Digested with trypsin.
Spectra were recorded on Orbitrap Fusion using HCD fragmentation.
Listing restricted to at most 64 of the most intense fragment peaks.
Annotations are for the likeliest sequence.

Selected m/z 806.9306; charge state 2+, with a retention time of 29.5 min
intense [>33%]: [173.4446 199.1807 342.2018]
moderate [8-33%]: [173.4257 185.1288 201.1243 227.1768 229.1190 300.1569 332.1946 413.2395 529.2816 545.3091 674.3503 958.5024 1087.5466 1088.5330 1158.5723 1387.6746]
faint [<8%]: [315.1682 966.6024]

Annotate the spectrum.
{"y3": 332.1946, "y5": 545.3091, "y6": 674.3503, "y9": 958.5024, "y10": 1087.5466, "y11": 1158.5723, "b2": 227.1768, "b3": 342.2018, "y2-17": 201.1243, "y3-17": 315.1682, "a2": 199.1807, "int(LA)": 185.1288, "int(LD)": 229.1190, "int(DLA)": 300.1569, "int(LDLA)": 413.2395}

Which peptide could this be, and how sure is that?
ILDLAEGNLENVNAK - almost certain

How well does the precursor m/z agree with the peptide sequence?
The calculated m/z is 806.9307, so the error is -0.1 ppm.

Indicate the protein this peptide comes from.
Glucokinase, ROK family (CD630_24590, Q182E6), residues 205 to 219.

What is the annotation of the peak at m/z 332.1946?
The m/z 332.1946 peak is y3, meaning the last 3 residues (NAK), charge 1+.